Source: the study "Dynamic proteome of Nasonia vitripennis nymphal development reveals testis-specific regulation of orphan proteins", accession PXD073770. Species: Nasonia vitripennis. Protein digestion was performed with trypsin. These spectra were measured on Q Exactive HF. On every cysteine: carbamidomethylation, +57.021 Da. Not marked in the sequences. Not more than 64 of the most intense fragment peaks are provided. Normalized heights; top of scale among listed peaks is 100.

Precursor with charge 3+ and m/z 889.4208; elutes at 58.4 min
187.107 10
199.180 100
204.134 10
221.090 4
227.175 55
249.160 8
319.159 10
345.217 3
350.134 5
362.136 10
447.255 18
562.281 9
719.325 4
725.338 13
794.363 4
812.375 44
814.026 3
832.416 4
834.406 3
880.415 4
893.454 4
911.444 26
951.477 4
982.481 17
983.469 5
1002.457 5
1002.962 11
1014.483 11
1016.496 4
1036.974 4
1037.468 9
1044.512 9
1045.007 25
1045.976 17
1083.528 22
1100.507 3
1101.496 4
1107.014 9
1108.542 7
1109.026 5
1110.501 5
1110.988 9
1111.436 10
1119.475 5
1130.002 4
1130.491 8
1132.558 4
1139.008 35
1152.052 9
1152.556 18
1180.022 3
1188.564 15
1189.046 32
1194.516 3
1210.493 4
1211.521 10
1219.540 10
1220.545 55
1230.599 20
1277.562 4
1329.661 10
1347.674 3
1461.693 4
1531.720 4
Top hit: LLYGESSM[+15.9949]THAMVFTAVSYDKDGK (prob. 0.50); LLYGESSMTHAM[+15.9949]VFTAVSYDKDGK (prob. 0.50)
Taxon: Nasonia vitripennis
Matched peaks under the best match:
m/z 199.18: a2
m/z 227.18: b2
m/z 1220.55: y22^2
m/z 812.38: y7
m/z 1139.01: y21^2
m/z 911.44: y8
m/z 1083.53: y10
m/z 1230.60: y11
m/z 447.26: b4
m/z 982.48: y9
m/z 1045.98: y19^2
m/z 725.34: y6
m/z 1002.96: y18^2 isotope
m/z 187.11: y2-NH3
m/z 319.16: y3
m/z 204.13: y2
m/z 1329.66: y12
m/z 1107.01: y21-CH4SO^2
m/z 1037.47: y19-NH3^2
m/z 562.28: y5
m/z 1130.49: y21-NH3^2
m/z 350.13: int. YGE
m/z 1002.46: y18^2
m/z 1110.50: b20^2
m/z 1130.00: y21-H2O^2
m/z 1036.97: y19-H2O^2
m/z 794.36: y7-H2O
m/z 221.09: int. YG
m/z 1101.50: b20-H2O^2
m/z 814.03: y22^3